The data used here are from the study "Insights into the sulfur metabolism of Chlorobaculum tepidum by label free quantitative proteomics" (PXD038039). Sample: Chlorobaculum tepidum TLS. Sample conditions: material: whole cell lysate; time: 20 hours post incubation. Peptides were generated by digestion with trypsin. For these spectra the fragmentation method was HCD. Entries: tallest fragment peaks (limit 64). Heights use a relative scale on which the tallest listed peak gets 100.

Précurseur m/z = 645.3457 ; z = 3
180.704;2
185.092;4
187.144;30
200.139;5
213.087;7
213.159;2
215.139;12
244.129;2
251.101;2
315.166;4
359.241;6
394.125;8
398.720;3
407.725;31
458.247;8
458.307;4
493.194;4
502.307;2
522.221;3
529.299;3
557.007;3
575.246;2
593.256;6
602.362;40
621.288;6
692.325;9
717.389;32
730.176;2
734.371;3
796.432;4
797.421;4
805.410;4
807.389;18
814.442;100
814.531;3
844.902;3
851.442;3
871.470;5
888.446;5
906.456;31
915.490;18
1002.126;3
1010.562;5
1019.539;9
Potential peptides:
  TIAKDYDVLTPDGSVALR (99%)
Modified residues: none
Elemental formula: C85H140N22O29
Mass error: -0.2 ppm
Backbone bonds with an ion: 10 of 17
Observed mass: 1933.015 Da
Assignments:
180.704;2 <?>
185.092;4 <int. PD-CO>
187.144;30 <a2>
200.139;5 <int. AK>
213.087;7 <int. PD>
213.159;2 <int. VL>
215.139;12 <b2>
244.129;2 <int. KD>
251.101;2 <?>
315.166;4 <int. AKD>
359.241;6 <y3>
394.125;8 <int. DYD>
398.720;3 <y8-H2O++>
407.725;31 <y8++>
458.247;8 <y9++>
458.307;4 <y4>
493.194;4 <int. DYDV>
502.307;2 <?>
522.221;3 <int. KDYD>
529.299;3 <b5>
557.007;3 <?>
575.246;2 <?>
593.256;6 <?>
602.362;40 <y6>
621.288;6 <?>
692.325;9 <?>
717.389;32 <y7>
730.176;2 <?>
734.371;3 <?>
796.432;4 <y8-H2O>
797.421;4 <y8-NH3>
805.410;4 <?>
807.389;18 <b7>
814.442;100 <y8>
814.531;3 <?>
844.902;3 <?>
851.442;3 <y16-H2O++>
871.470;5 <?>
888.446;5 <b8-H2O>
906.456;31 <b8>
915.490;18 <y9>
1002.126;3 <?>
1010.562;5 <y10-H2O>
1019.539;9 <b9>